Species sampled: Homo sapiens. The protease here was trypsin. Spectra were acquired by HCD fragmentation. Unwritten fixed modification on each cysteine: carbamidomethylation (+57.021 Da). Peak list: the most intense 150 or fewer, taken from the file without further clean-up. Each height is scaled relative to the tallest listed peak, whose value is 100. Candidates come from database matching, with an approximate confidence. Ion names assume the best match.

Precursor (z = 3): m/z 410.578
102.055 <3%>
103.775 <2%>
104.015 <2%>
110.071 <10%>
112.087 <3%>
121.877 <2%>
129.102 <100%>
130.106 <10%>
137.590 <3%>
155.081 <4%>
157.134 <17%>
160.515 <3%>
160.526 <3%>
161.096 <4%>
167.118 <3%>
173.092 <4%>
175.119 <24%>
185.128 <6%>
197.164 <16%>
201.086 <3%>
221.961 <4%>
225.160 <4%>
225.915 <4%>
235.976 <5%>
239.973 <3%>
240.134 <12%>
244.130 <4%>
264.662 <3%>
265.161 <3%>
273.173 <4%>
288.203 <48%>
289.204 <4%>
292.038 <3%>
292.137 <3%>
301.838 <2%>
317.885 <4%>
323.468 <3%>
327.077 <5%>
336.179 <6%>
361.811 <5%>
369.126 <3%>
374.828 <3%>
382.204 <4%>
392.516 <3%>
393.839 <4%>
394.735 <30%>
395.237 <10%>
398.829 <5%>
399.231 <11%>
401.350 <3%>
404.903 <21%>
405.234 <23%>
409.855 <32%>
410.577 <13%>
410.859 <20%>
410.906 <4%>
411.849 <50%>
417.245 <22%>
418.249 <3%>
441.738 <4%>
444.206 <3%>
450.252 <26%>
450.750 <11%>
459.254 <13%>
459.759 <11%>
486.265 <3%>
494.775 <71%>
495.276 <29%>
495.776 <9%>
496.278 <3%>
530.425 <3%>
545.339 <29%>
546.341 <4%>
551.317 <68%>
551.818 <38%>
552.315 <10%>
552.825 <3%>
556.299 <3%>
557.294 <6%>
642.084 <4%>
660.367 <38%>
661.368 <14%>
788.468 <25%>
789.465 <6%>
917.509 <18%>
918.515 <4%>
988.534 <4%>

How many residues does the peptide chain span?
It has 10 residues.

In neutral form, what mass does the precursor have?
1228.712 Da. Working: subtract the proton mass 1.00728 from the m/z, then multiply by 3.

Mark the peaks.
102.055 → E immonium
112.087 → R-NH3 immonium
157.134 → LA-CO internal
173.092 → AE-CO internal
175.119 → y1
185.128 → LA internal
201.086 → AE internal
225.160 → b2-NH3
244.130 → KD internal
264.662 → y4-NH3^2
273.173 → y4^2
288.203 → y2
289.204 → y2 iso1
394.735 → y6^2
395.237 → y6^2 iso1
399.231 → y3-H2O
404.903 → precursor-NH3^3
405.234 → precursor-NH3^3 iso1
410.577 → precursor^3
417.245 → y3
418.249 → y3 iso1
444.206 → AEKD internal
450.252 → y7-H2O^2
450.750 → y7-H2O^2 iso1
459.254 → y7^2
459.759 → y7^2 iso1
486.265 → y8-NH3^2
494.775 → y8^2
495.276 → y8^2 iso1
495.776 → y8^2 iso2
496.278 → y8^2 iso3
545.339 → y4
546.341 → y4 iso1
551.317 → y9^2
551.818 → y9^2 iso1
552.315 → y9^2 iso2
660.367 → y5
661.368 → y5 iso1
788.468 → y6
789.465 → y6 iso1
917.509 → y7
918.515 → y7 iso1
988.534 → y8

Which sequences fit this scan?
- KLAEKDKELR (confidence 99%)

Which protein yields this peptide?
Cilia- and flagella-associated protein 53 (CFAP53, Q96M91), residues 371 to 380.

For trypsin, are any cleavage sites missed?
3 (after K1, K5 and K7).